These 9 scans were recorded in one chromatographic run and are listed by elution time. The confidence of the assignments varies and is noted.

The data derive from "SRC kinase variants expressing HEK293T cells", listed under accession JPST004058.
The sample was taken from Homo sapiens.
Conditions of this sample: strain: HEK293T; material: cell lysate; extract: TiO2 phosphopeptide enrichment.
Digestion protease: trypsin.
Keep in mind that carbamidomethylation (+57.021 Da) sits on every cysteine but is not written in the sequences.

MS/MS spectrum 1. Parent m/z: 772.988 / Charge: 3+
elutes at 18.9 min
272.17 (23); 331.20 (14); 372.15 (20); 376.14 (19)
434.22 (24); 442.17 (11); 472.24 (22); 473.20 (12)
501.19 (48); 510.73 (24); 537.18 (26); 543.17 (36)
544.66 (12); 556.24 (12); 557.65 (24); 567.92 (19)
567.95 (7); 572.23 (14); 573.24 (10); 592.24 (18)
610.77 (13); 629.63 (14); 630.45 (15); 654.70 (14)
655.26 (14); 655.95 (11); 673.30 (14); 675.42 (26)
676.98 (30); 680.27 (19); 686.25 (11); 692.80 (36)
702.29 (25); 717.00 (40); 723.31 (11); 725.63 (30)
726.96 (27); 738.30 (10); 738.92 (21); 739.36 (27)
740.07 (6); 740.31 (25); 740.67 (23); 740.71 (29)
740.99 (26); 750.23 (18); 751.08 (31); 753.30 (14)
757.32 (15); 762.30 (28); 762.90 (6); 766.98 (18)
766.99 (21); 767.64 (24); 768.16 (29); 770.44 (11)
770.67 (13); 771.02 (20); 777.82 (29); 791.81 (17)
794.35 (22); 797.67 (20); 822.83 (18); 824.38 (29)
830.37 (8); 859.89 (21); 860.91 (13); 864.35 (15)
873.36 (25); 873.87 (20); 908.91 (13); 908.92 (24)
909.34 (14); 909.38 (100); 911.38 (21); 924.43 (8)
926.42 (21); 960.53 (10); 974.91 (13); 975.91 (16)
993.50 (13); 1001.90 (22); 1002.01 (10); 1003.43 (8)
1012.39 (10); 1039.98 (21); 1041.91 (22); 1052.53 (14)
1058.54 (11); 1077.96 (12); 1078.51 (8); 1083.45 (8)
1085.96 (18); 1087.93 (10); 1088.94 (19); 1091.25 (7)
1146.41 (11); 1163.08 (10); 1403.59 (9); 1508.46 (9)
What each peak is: y2 +PR 272.17, y13²⁺ 822.83, y14²⁺ +T 873.36, y17²⁺ +GEA 1001.90, y19²⁺ +GD 1087.93, y19³⁺ 725.63, b5 372.15, b6 +E 501.19, b7 +A 572.23, y12-H3PO4²⁺ 723.31, y14-H3PO4²⁺ 824.38, y14-H2O²⁺ 864.35, y15-H3PO4²⁺ 859.89, b8-H2O 655.26, a6 473.20, p-H3PO4³⁺ 740.31, p-H2O³⁺ 766.98
First choice: AAGDGEATTPEERES(+79.97)PTVS(+79.97)PR
Match probability: 0.60
Other candidates: AAGDGEATTPEERESPT(+79.97)VS(+79.97)PR (confidence 0.15); AAGDGEATTPEERES(+79.97)PT(+79.97)VSPR (confidence 0.10)
Protein: Alpha-protein kinase 3 (ALPK3, Q96L96)
Residues: 1174-1194

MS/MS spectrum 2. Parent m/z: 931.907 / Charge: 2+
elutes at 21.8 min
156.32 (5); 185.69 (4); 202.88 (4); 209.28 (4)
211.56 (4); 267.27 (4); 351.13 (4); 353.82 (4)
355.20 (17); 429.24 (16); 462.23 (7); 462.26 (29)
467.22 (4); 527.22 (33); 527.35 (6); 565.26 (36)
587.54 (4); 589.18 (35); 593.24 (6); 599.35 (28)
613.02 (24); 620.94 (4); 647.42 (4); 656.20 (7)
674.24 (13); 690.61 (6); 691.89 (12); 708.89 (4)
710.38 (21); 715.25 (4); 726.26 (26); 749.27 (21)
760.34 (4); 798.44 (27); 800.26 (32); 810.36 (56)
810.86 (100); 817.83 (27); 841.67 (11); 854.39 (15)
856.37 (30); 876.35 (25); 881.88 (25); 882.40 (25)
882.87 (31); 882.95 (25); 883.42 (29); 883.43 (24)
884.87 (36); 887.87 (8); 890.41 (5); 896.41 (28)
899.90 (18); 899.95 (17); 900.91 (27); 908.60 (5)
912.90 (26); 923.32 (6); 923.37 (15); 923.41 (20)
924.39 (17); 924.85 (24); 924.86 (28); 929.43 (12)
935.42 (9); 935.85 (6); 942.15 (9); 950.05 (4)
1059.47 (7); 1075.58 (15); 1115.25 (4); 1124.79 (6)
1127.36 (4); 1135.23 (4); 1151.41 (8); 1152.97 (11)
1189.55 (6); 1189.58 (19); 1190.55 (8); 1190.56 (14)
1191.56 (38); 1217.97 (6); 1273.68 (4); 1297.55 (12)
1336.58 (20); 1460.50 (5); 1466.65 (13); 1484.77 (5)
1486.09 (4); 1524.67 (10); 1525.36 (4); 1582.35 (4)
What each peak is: y4 429.24, y6 +GL 599.35, y11 1189.55, y12 +M(+15.99) 1336.58, y15²⁺ +PGE 810.36, b6 527.22, b7 +M(+15.99) 674.24, y3-NH3 355.20, y17-NH3²⁺ 887.87, p-CH4SO²⁺ 899.90, y15²⁺ M+1 810.86, y11 M+1 1190.55
First choice: AGDPGEM(+15.99)PQS(+79.97)PTGLGQPK
Match probability: 0.85
Other candidates: n/a
Explained intensity: 22%
Protein: Bromodomain adjacent to zinc finger domain protein 2A (BAZ2A, Q9UIF9)
Residues: 1388-1405

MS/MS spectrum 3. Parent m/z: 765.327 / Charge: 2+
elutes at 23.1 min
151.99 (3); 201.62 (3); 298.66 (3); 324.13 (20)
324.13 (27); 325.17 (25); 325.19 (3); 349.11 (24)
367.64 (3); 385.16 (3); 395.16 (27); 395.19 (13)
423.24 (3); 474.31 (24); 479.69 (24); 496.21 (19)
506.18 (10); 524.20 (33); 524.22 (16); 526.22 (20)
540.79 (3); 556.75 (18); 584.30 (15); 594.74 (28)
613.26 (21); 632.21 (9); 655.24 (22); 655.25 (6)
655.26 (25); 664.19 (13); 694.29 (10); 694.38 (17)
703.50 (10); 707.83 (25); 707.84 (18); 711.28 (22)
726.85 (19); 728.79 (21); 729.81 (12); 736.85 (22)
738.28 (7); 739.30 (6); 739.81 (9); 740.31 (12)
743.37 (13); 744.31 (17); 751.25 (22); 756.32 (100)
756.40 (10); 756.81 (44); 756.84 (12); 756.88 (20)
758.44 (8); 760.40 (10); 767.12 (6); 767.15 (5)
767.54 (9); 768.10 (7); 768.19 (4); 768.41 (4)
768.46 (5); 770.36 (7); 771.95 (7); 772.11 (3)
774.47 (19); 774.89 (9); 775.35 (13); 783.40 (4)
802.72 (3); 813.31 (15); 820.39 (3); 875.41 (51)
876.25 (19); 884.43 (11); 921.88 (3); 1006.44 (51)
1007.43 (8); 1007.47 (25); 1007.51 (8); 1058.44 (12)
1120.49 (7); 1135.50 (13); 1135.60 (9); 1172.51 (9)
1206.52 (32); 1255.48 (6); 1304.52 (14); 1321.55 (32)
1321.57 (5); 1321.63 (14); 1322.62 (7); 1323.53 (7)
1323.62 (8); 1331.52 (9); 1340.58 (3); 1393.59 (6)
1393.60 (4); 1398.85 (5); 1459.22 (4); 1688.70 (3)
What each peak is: y4 474.31, y7 +TGY(+79.97) 875.41, y8 +M 1006.44, y9 +E 1135.50, y10 +A 1206.52, y11 +D 1321.55, b3 +HAD 324.13, b4 +A 395.16, b5 +E 524.20, b6 +M 655.25, b8 +TG 813.31, y11-NH3 1304.52, b7-H2O 738.28, p-H2O²⁺ 756.32, p-NH3²⁺ 756.81
First choice: HADAEMTGY(+79.97)VVTR
Match probability: 0.99
Other candidates: n/a
Explained intensity: 33%
Protein: Mitogen-activated protein kinase 13 (MAPK13, O15264)
Residues: 174-186

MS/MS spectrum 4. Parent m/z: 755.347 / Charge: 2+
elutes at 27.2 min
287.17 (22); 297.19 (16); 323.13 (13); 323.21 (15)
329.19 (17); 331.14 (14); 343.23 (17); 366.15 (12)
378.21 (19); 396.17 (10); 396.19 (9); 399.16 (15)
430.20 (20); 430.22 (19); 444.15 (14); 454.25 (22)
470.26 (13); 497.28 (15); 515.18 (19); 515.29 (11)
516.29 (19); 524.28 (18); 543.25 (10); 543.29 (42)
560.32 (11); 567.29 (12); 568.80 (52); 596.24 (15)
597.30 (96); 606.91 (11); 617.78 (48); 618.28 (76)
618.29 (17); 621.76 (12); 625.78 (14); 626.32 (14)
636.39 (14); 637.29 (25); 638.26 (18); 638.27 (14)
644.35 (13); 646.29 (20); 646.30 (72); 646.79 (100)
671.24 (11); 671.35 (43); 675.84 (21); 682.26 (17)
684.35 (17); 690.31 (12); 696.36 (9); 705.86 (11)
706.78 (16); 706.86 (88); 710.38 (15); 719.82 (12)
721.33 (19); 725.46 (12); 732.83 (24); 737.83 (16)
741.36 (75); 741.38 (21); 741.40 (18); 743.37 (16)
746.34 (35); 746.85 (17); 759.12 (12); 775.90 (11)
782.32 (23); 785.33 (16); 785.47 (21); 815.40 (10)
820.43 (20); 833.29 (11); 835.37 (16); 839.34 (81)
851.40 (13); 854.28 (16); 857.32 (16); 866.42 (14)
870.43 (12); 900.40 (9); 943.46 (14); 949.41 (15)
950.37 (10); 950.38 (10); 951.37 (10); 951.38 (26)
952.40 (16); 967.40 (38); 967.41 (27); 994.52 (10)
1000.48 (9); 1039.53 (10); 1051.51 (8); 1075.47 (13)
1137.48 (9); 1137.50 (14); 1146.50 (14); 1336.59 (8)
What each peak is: y6 638.27, y8 +GS 782.32, y9 +G 839.34, y10 +Q 967.40, y12 +GL 1137.50, y13²⁺ +P 617.78, y14²⁺ +G 646.30, y15²⁺ +F 719.82, b5 430.20, b6 +L 543.29, b7 +Q 671.35, b11 943.46, b12 +G 1000.48, y8-H3PO4 684.35, y9-H3PO4 741.36, y10-NH3 950.38, y12-H3PO4 1039.53, y13-H3PO4²⁺ 568.80, y14-H3PO4²⁺ 597.30, y14-H2O²⁺ 637.29, a6 515.29, p-H2O²⁺ 746.34
First choice: AFGPGLQGGSAGS(+79.97)PAR
Match probability: 0.99
Other candidates: n/a
Explained intensity: 36%
Protein: Filamin-A (FLNA, P21333)
Residues: 1072-1087

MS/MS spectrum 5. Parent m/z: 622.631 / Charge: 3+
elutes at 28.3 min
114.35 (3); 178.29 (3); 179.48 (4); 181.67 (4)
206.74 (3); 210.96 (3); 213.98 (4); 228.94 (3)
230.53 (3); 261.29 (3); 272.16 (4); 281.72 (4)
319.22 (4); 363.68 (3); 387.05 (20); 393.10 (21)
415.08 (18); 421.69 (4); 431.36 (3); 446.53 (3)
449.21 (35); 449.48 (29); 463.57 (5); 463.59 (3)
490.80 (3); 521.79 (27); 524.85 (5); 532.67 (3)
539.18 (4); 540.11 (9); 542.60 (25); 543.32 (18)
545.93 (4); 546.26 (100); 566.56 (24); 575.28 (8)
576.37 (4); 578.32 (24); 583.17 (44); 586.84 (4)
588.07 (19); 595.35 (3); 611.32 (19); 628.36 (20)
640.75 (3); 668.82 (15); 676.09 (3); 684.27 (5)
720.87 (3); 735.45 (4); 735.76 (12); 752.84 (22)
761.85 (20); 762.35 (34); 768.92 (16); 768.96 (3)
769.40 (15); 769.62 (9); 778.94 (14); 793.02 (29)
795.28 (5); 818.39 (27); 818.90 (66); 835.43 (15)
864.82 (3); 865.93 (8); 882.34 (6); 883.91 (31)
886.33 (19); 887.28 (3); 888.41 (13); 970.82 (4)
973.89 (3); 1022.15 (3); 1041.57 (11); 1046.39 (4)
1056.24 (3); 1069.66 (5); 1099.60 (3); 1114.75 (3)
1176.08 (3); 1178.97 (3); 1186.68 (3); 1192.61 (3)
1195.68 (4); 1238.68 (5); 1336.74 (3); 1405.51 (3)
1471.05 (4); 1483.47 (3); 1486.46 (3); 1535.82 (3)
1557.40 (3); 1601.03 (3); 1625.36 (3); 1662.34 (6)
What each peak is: y5 543.32, y5²⁺ 272.16, y10 1041.57, y11²⁺ +N 578.32, y12²⁺ +T(+79.97) 668.82, y14²⁺ +GE 761.85, y15²⁺ +L 818.39, y15³⁺ 545.93, y16²⁺ +M 883.91, y14-H2O²⁺ 752.84, y15-H3PO4²⁺ 769.40, y14²⁺ M+1 762.35
First choice: VMLGET(+79.97)NPADSKPGTIR
Match probability: 0.85
Other candidates: n/a
Explained intensity: 21%

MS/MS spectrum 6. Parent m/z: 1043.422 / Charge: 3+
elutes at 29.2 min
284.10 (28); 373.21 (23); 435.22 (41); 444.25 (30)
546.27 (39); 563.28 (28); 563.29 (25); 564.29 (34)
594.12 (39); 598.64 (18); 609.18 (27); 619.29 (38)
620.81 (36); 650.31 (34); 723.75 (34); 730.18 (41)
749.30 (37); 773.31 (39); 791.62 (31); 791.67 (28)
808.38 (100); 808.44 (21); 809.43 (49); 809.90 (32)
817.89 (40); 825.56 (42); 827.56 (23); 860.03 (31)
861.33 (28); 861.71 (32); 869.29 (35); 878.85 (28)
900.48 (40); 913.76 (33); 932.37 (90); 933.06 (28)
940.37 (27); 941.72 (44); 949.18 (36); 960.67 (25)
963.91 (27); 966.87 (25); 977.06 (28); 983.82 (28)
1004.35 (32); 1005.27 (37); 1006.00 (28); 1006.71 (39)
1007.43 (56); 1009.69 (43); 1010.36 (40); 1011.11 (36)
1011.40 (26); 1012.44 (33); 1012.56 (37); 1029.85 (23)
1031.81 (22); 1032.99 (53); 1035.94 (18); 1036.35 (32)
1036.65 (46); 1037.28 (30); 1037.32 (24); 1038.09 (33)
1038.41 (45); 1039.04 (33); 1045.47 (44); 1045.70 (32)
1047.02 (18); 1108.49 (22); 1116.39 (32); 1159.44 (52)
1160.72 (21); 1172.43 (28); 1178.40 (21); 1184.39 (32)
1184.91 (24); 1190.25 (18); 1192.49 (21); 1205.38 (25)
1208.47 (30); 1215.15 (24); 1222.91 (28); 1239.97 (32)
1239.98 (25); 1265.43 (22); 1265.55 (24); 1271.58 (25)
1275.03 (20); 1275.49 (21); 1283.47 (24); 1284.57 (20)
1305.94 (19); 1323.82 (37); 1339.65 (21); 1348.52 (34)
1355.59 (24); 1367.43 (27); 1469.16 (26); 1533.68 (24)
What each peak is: y16²⁺ 932.37, y22²⁺ 1239.98, y23²⁺ +S 1283.47, b4 435.22, b5 +Q 563.28, b6 +S 650.31, b12 1265.55, y11-H2O 1348.52
First choice: STFVQSPADACTPPDTSSAS(+79.97)EDEGS(+79.97)LRR
Match probability: 0.10
Other candidates: STFVQSPADACTPPDTSS(+79.97)ASEDEGS(+79.97)LRR (confidence 0.10); STFVQSPADACTPPDTS(+79.97)SASEDEGS(+79.97)LRR (confidence 0.05); STFVQSPADACTPPDTSS(+79.97)AS(+79.97)EDEGSLRR (confidence 0.05)

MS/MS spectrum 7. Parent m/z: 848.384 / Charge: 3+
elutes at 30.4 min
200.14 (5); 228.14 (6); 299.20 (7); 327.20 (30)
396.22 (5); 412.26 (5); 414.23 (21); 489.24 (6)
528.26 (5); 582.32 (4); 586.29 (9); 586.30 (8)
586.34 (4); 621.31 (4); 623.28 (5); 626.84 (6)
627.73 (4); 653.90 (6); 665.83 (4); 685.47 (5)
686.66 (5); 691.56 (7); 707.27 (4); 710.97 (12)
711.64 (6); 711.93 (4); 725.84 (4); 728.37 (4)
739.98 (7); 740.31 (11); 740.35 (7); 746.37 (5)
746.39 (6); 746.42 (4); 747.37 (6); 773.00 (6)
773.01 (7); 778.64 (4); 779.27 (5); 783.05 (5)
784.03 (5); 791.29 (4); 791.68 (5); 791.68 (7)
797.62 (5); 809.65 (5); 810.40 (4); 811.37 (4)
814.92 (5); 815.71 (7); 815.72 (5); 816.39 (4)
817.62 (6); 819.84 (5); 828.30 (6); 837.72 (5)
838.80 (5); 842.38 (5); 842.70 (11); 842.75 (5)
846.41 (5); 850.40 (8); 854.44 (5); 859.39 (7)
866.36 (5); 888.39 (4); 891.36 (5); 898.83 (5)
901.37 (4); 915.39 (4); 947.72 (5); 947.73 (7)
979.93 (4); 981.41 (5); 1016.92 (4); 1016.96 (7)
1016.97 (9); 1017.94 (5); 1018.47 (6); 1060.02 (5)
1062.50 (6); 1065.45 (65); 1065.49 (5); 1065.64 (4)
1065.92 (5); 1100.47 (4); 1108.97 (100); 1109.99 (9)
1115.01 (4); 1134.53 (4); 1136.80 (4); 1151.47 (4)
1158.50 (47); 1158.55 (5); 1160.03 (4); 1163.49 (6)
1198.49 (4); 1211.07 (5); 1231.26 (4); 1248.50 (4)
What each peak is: y5 489.24, y6 +P 586.30, y16²⁺ 981.41, y17²⁺ +A 1016.92, y18²⁺ +P 1065.45, y19²⁺ +S 1108.97, y20²⁺ +V 1158.50, b2 +NL 228.14, b3 +V 327.20, b4 +S 414.23, b6 +PA 582.32, y8-H2O 810.40, y19-NH3²⁺ 1100.47, b4-H2O 396.22, a2 200.14, a3 299.20, p-H3PO4³⁺ 815.72, p-H2O³⁺ 842.38, p-NH3³⁺ 842.70
First choice: NLVSPAY(+79.97)CTQESREEIPGGEAR
Match probability: 0.90
Other candidates: n/a
Explained intensity: 44%
Protein: Gamma-taxilin (TXLNG, Q9NUQ3)
Residues: 94-115

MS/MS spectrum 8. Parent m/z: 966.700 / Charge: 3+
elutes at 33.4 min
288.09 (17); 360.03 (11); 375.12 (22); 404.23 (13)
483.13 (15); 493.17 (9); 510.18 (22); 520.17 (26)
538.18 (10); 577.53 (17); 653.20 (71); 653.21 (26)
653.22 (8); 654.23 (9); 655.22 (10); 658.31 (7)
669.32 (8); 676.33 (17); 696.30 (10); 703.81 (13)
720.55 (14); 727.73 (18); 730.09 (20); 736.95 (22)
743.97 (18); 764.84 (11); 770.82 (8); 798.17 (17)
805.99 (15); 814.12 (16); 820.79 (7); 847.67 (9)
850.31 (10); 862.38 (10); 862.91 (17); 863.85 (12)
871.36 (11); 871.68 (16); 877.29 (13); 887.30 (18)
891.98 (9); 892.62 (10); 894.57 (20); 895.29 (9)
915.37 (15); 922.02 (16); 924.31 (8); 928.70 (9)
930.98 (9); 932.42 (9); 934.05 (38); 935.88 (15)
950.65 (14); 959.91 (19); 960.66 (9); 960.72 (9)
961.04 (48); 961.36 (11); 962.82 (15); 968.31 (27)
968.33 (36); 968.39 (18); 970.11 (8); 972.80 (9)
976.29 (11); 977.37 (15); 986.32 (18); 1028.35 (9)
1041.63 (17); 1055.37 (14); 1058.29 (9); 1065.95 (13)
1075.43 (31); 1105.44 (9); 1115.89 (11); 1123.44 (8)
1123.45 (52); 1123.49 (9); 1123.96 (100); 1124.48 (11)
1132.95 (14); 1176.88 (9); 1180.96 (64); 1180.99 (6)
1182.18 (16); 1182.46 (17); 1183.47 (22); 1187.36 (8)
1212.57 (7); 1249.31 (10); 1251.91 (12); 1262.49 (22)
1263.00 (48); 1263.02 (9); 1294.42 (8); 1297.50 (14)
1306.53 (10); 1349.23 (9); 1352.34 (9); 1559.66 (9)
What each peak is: y15²⁺ 935.88, y18²⁺ +PYD 1123.45, y19²⁺ +D 1180.96, y20²⁺ +Y 1262.49, b4 375.12, b5 +Y 538.18, b6 +D 653.20, b9 +PYD 1028.35, y21-NH3²⁺ 1297.50, b5-H2O 520.17, a5 510.18, p-H3PO4³⁺ 934.05, p-NH3³⁺ 961.04, y18²⁺ M+1 1123.96, y20²⁺ M+1 1263.00
First choice: DGDSYDPYDFSDTEEEM(+15.99)PQVHT(+79.97)PK
Match probability: 0.50
Other candidates: n/a

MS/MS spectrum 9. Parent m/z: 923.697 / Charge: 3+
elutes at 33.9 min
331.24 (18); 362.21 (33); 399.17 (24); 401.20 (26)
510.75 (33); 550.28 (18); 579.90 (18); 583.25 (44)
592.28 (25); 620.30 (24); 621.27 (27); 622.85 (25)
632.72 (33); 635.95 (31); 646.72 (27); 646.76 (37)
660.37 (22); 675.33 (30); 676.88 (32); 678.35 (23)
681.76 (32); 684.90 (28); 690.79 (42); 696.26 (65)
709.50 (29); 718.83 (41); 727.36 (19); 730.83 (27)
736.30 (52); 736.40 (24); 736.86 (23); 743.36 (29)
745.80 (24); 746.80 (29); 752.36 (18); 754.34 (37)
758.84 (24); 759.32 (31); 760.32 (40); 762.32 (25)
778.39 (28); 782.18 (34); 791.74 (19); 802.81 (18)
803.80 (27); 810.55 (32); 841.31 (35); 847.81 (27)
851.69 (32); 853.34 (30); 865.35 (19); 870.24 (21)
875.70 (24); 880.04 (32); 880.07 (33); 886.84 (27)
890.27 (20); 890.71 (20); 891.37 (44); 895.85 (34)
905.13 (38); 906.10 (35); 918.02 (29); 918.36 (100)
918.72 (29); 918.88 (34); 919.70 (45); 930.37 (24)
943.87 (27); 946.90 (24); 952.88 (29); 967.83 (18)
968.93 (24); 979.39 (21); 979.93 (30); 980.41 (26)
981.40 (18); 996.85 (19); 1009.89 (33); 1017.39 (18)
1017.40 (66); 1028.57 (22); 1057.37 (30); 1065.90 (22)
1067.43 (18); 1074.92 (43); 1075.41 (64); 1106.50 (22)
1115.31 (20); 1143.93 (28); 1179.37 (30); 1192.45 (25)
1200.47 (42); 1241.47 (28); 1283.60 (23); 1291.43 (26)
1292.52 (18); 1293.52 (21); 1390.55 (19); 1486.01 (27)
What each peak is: y5 621.27, y6 +D 736.30, y7 +E 865.35, y8 +N 979.39, y10²⁺ +VS 583.25, b11 1291.43, b14²⁺ +VVD 802.81, b16²⁺ +VS 895.85, b17²⁺ +N 952.88, b18²⁺ +E 1017.40, b19²⁺ +D 1074.92, y13-H2O²⁺ 730.83, b12-H3PO4 1292.52, b12-H3PO4²⁺ 646.76, b16-H2O²⁺ 886.84, b17-H2O²⁺ 943.87, b19-H2O²⁺ 1065.90, b22-H3PO4²⁺ 1200.47, p-NH3³⁺ 918.02, b12-H3PO4 M+1 1293.52
First choice: YDS(+79.97)DGDKSDDLVVDVSNEDPAT(+79.97)PR
Match probability: 0.40
Other candidates: YDSDGDKS(+79.97)DDLVVDVSNEDPAT(+79.97)PR (confidence 0.35); Y(+79.97)DSDGDKSDDLVVDVSNEDPAT(+79.97)PR (confidence 0.10); YDSDGDKSDDLVVDVS(+79.97)NEDPAT(+79.97)PR (confidence 0.05)
Protein: Transducin-like enhancer protein 3 (TLE3, Q04726)
Residues: 238-261